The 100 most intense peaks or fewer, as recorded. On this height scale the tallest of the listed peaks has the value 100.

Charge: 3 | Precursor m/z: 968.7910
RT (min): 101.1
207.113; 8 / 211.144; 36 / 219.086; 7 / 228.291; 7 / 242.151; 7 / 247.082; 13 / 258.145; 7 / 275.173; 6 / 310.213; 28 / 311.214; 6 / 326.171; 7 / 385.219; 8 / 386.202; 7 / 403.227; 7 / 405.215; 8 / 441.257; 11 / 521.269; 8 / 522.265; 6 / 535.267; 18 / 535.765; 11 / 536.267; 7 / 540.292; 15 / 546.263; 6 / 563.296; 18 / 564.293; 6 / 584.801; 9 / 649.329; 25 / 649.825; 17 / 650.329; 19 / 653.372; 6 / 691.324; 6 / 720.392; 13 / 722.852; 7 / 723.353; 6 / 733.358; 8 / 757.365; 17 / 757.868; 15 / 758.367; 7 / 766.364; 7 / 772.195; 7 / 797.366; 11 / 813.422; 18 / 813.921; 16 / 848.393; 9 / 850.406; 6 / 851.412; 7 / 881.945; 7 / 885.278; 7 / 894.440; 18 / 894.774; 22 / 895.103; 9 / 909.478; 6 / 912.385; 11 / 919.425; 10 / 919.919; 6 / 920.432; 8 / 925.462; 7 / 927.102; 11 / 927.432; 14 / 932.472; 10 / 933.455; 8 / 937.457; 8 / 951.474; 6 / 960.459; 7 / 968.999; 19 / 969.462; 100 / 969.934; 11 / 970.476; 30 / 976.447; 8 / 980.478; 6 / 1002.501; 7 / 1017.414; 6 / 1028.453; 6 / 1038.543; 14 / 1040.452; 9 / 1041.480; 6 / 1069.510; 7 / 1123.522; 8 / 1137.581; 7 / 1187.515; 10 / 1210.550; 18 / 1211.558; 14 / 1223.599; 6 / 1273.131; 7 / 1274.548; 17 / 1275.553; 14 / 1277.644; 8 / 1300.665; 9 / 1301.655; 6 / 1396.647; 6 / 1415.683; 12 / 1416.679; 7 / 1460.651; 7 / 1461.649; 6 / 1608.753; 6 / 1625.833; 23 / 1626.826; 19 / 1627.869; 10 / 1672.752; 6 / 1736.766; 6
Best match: (+26)-AIVMAHAPDHVEFSVSFQDM(ox)SPQYR (good, 90%)
Modifications: an acetaldehyde adduct on the N-terminus and oxidation on M20
Monoisotopic mass: 2903.3371 Da
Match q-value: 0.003
Observed mass: 2903.351 Da
Order taken from the database: A1-I2, A5-A7, P8-D9, M20-S21, P22-R25
What each peak is: y4 563.30, y6 797.37, y7 912.39, y8 1040.45, y9 1187.52, y10 1274.55, y12 1460.65, y14 1736.77, b2 211.14, b3 310.21, b4 441.26, b7 720.39, b9 932.47, b10 1069.51, b10^2 535.27, b11^2 584.80, b12^2 649.33, b13^2 722.85, b14^2 766.36, y4-NH3 546.26, y7-CH4SO 848.39, y8-CH4SO 976.45, y9-CH4SO 1123.52, y10-CH4SO 1210.55, y12-CH4SO 1396.65, b14-H2O^2 757.37, b16-H2O^2 850.41, b3 iso1 311.21, b10^2 iso1 535.77, b10^2 iso2 536.27, b12^2 iso1 649.83, b12^2 iso2 650.33, b13^2 iso1 723.35, b14-H2O^2 iso1 757.87, b14-H2O^2 iso2 758.37, y10-CH4SO iso1 1211.56, y10 iso1 1275.55, y12 iso1 1461.65

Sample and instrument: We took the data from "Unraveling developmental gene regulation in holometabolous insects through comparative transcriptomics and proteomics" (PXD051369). The sample was taken from Bombyx mori. The protease here was trypsin. These are HCD spectra acquired on Orbitrap Exploris 480.